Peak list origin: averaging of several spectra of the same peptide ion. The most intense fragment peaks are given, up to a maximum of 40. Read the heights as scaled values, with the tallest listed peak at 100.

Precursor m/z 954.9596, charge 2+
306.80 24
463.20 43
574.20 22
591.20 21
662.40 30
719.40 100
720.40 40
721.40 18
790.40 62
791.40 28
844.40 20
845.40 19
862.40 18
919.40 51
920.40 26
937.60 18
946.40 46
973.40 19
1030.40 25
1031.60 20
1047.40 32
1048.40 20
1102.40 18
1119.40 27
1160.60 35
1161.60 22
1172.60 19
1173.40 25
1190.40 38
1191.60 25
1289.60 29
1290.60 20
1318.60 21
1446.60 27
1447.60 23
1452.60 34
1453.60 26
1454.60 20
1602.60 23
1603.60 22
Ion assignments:
mz,ion
306.80,y2
463.20,y4
591.20,y5
662.40,y6
719.40,y7
790.40,y8
919.40,y9
1047.40,y10
1160.60,y11
1289.60,y12
1452.60,y13
862.40,b7
1119.40,b9
1190.40,b10
1318.60,b12
1446.60,b13
1602.60,b15
574.20,y5-17
1030.40,y10-17
844.40,b7-18
973.40,b8-17
1102.40,b9-17
1172.60,b10-18
1173.40,b10-17
720.40,y7 isotope
791.40,y8 isotope
920.40,y9 isotope
1031.60,y10-17 isotope
1048.40,y10 isotope
1161.60,y11 isotope
1191.60,b10 isotope
1290.60,y12 isotope
1447.60,b13 isotope
1453.60,y13 isotope
1603.60,b15 isotope
Interpretation: TQNIYELQEAGAQGVC[+57.0215]K
Match probability: 0.99
Not ruled out: none
Modified residues: carbamidomethylation on C16
Monoisotopic mass: 1907.9047 Da
Bonds covered: 11 of 16
Residues the ladder does not order: T1-I4, G14-V15, C16-K17

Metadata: Sample origin: Danio rerio. Fragmentation used: CID. Low-resolution MS/MS; allow 0.5 m/z on fragment masses.